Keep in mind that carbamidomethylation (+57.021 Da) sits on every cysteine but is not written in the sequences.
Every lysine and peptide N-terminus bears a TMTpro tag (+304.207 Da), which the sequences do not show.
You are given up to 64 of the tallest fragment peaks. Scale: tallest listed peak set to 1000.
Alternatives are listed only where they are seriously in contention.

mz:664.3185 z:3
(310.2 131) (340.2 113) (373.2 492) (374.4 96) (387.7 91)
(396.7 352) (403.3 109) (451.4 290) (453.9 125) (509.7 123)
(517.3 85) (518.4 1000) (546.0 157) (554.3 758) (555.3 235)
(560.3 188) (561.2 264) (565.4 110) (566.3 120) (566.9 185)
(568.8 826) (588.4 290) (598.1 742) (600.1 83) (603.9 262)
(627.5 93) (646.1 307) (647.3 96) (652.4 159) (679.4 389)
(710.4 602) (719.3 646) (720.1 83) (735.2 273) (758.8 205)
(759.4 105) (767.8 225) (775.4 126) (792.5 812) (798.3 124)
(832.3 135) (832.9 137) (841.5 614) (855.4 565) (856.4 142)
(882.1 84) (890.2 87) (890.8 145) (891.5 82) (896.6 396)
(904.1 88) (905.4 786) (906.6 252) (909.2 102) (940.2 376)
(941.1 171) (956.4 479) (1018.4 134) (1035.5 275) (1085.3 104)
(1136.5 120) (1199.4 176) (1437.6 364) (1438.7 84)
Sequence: TCLLNETGDEPFQY (prob. 99%)
Modifications: only the fixed ones | Cleavages seen: 11 of 13 | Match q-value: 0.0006 | Neutral mass: 1989.934 Da | Peptide ends: one end was not made by the enzyme | Order not fixed by the main ion series: T1-C2, D9-E10
Ion assignments:
310.2  y2
396.7  b4^2+
453.9  b5^2+
518.4  b6^2+
554.3  y4
555.3  y4 isotope
566.3  b2
568.8  b7^2+
588.4  b8-18^2+
679.4  b3
710.4  b10-18^2+
719.3  b10^2+
767.8  b11^2+
792.5  b4
798.3  y6
841.5  b12^2+
855.4  y7
856.4  y7 isotope
896.6  b13-18^2+
905.4  b13^2+
956.4  y8
1035.5  b6
1085.3  y9
1136.5  b7
1199.4  y10
1437.6  b10
1438.7  b10 isotope

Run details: The sample comes from Mus musculus. Experimental condition: material: retina; mixed conditions: nine mouse strains at 4, 12 and 18 months, both sexes, plus pooled carrier channel. Enzymatic digestion was performed using trypsin. Mass spectrometer: Orbitrap Eclipse. Fragmentation method: CID. Fragment tolerance: 0.5 m/z.